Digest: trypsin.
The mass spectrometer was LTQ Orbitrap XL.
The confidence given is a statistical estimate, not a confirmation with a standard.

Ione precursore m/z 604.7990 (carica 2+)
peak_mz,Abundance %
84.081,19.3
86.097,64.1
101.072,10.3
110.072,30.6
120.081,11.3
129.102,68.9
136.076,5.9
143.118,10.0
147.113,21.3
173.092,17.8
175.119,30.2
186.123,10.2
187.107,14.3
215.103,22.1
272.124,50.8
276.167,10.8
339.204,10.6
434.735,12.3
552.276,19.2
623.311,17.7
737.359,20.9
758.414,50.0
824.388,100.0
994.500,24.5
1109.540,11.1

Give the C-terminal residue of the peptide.
Residue: arginine (R).

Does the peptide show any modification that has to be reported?
No.

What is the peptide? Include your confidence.
VDGLSNAFETR [99%]

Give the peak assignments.
86.10 [L/I immonium]; 120.08 [F immonium]; 175.12 [y1]; 187.11 [a2]; 215.10 [b2]; 272.12 [b3]; 276.17 [y2]; 552.28 [y4]; 623.31 [y5]; 737.36 [y6]; 824.39 [y7]; 994.50 [y9]

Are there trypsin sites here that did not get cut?
None.

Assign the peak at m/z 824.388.
m/z 824.388, ion y7, the last 7 residues (SNAFETR), charge 1+.

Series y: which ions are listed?
y1, y2, y4, y5, y6, y7 and y9.